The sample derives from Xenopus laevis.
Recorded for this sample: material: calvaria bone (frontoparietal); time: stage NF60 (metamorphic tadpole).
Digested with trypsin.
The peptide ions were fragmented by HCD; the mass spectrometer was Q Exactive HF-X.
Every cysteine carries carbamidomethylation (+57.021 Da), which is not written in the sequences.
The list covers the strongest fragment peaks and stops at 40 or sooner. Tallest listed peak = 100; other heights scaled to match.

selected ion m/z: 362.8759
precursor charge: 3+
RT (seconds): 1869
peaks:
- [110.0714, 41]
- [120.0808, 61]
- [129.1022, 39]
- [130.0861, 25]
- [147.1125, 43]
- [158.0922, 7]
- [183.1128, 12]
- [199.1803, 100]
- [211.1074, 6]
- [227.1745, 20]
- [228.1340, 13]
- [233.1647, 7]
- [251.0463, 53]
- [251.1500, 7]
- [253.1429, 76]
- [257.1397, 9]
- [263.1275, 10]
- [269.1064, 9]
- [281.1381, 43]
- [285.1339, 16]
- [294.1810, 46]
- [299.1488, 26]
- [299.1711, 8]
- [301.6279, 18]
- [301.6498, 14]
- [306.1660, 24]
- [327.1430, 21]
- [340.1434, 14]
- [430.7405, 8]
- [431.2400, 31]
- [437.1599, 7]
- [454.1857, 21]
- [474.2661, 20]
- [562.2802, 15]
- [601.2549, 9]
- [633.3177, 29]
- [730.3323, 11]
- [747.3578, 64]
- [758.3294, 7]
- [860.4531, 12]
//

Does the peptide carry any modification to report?
No.

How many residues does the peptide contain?
Length: 9 residues.

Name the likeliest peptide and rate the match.
ILLNAMHFK
Confidence: near certain, 99%
Not ruled out: none close

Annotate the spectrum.
110.0714 -> Imm-H, 120.0808 -> Imm-F, 129.1022 -> y1-H2O, 130.0861 -> y1-NH3, 147.1125 -> y1, 199.1803 -> a2, 227.1745 -> b2, 228.1340 -> int. LN, 257.1397 -> int. HF-CO, 269.1064 -> int. MH, 285.1339 -> int. HF, 294.1810 -> y2, 299.1711 -> int. LNA, 340.1434 -> int. AMH, 431.2400 -> y3, 454.1857 -> int. NAMH, 562.2802 -> y4, 633.3177 -> y5, 730.3323 -> y6-NH3, 747.3578 -> y6

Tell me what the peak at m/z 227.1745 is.
m/z 227.1745 is assigned as b2, that is, the first 2 residues (IL), charge 1+.

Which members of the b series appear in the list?
b2.